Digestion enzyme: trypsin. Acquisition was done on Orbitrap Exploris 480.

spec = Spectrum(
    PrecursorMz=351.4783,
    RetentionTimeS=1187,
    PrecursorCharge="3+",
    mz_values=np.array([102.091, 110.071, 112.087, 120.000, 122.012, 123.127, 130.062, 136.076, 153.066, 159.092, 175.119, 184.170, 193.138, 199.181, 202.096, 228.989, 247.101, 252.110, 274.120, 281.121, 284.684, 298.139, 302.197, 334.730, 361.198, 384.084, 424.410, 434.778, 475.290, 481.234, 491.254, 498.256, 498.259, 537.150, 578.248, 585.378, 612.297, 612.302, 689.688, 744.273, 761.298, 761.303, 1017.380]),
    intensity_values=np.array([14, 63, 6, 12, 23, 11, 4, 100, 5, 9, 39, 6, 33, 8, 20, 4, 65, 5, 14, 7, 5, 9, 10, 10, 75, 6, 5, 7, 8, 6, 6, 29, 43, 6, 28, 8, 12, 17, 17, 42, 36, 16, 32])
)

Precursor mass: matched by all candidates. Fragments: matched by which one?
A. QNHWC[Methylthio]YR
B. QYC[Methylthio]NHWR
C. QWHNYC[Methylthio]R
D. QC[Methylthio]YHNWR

B (QYC[Methylthio]NHWR). Totals of matched b and y ions: 1 for A, 5 for B, 1 for C and 3 for D.

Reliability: 99%
Matched peaks: y1 +R 175.119 | y2 +W 361.198 | y3 +H 498.256 | y4 +N 612.302 | y5 +C[Methylthio] 761.298 | y3-NH3 481.234 | y4-NH3(2+) 298.139 | y5-NH3 744.273 | b2-H2O 274.120 | internal NH 252.110 | Imm-H 110.071 | Imm-R-NH3 112.087 | Imm-Y 136.076 | Imm-W 159.092